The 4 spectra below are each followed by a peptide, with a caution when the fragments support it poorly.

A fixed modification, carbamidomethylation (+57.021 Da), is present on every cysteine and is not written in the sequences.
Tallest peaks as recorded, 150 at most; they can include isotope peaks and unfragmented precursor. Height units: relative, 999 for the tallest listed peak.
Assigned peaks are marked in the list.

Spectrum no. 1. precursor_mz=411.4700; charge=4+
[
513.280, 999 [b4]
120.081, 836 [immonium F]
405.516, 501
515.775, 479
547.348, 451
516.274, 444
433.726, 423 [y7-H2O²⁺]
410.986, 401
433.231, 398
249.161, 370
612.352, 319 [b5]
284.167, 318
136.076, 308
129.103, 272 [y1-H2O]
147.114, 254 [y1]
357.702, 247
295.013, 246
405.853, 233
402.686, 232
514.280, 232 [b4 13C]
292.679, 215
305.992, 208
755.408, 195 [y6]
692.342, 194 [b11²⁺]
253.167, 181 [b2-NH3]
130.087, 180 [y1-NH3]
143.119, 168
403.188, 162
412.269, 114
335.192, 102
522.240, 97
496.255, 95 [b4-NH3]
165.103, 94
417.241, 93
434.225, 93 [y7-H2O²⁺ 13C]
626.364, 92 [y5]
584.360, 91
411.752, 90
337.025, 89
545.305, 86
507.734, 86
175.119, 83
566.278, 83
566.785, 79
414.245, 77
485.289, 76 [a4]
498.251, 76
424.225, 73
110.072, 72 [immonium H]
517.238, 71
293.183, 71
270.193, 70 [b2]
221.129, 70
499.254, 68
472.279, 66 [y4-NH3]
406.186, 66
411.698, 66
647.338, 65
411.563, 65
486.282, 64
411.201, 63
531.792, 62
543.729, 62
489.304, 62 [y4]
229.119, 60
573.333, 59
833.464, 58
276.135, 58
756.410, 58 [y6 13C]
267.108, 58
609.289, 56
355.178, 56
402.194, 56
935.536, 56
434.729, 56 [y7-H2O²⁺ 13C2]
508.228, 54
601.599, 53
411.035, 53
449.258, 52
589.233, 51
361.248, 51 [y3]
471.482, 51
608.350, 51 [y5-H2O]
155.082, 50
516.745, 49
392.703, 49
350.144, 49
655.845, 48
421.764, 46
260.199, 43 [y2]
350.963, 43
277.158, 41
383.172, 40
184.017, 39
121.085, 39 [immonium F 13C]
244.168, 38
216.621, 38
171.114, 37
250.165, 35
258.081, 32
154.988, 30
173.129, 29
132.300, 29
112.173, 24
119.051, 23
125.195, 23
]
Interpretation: LRENVFQ(deam)EHQTLK
Assignment confidence: 0.50
Runners-up: LRENVFQEHQTLK at M+1 (prob. 0.45)

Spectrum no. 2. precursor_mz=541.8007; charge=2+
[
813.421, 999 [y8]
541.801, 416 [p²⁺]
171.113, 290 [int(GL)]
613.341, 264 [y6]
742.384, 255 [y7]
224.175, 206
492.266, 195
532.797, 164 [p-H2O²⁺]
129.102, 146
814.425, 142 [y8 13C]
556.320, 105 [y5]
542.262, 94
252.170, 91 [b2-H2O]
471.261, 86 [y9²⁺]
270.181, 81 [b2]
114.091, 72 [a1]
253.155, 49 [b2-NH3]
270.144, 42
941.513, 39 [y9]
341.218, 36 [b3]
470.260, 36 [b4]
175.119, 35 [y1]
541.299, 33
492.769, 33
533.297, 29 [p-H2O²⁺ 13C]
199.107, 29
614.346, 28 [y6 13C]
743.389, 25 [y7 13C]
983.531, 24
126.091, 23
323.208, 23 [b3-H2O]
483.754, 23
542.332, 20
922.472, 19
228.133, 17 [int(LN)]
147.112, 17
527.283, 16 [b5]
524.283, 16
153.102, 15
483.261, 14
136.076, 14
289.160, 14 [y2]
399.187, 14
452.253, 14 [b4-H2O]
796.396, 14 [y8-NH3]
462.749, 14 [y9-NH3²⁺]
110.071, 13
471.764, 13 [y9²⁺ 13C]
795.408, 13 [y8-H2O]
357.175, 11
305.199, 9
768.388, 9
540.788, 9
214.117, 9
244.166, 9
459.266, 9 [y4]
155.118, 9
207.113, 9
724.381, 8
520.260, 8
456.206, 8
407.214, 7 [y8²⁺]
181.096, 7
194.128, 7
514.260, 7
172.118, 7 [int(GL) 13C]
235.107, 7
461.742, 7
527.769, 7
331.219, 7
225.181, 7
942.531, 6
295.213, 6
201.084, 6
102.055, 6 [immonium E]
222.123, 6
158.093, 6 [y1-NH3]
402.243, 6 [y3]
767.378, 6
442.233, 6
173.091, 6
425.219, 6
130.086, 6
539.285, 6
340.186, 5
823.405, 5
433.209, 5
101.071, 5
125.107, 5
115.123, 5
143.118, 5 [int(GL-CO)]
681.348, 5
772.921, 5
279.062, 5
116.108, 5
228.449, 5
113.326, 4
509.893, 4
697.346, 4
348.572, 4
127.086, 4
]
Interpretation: (ac)-VKAEGPGLNR
Assignment confidence: 0.99
Chemical formula: C46H79N15O15
Explained intensity: 73%
Bond coverage: 9 of 9
Residues whose order the peaks leave open: none

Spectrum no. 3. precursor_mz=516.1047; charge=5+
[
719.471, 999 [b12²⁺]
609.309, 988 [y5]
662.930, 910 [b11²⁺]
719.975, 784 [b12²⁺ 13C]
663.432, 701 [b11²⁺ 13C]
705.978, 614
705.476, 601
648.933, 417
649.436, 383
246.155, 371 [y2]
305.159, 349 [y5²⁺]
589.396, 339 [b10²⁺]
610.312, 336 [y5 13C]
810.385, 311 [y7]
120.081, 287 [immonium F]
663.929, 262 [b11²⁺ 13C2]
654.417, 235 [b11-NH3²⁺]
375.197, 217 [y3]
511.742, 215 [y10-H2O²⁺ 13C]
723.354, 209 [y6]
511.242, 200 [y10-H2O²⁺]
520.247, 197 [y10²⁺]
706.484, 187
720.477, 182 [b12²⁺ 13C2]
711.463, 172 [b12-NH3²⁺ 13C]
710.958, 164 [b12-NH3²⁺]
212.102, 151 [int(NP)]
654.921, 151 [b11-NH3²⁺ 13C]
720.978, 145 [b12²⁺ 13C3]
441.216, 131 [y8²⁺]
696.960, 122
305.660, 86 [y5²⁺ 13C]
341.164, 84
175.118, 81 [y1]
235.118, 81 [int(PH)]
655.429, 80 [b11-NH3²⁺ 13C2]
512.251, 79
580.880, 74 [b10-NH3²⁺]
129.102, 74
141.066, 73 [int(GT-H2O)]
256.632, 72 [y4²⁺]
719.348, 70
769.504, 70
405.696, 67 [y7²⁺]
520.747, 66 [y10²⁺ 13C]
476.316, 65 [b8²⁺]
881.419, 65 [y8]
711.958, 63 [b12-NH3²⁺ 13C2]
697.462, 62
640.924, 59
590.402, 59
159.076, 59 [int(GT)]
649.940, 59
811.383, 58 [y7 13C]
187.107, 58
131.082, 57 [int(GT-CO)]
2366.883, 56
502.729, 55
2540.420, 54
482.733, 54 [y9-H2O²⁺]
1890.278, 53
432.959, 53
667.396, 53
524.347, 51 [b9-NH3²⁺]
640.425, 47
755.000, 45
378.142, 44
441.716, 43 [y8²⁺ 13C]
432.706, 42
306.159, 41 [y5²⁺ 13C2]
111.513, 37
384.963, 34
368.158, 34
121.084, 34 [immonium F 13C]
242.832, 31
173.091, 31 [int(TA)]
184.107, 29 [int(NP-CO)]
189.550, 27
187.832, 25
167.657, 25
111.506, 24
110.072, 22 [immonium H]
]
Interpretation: KVRGLQLRLLFLVGTASNPHEAR at M+1
Assignment confidence: 0.90
Chemical formula: C115H195N37O30
Explained intensity: 73%
Bond coverage: 13 of 22
Residues whose order the peaks leave open: K1-R8, G14-T15

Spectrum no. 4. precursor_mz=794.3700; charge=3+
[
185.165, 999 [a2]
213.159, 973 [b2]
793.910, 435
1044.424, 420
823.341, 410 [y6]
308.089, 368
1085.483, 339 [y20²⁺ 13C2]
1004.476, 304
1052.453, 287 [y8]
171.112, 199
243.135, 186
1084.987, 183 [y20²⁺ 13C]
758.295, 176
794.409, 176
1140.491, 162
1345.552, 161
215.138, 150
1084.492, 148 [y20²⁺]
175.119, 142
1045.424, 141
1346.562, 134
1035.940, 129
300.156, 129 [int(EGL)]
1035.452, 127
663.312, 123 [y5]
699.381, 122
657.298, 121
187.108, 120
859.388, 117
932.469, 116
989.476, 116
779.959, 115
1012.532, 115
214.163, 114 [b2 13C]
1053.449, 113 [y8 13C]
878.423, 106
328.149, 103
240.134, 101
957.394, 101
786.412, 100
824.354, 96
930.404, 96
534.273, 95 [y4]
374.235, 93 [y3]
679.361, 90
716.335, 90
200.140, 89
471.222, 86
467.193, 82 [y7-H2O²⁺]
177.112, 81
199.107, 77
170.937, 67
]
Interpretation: LVVSGADKDGEGLSTQCECNIK at M+1
Assignment confidence: 0.45
Runners-up: LVVSGADKDGEGLSTQ(deam)CECNIK (prob. 0.45)

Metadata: The sample originates from Homo sapiens. Proteins were subjected to digestion with trypsin. Frag. method: HCD.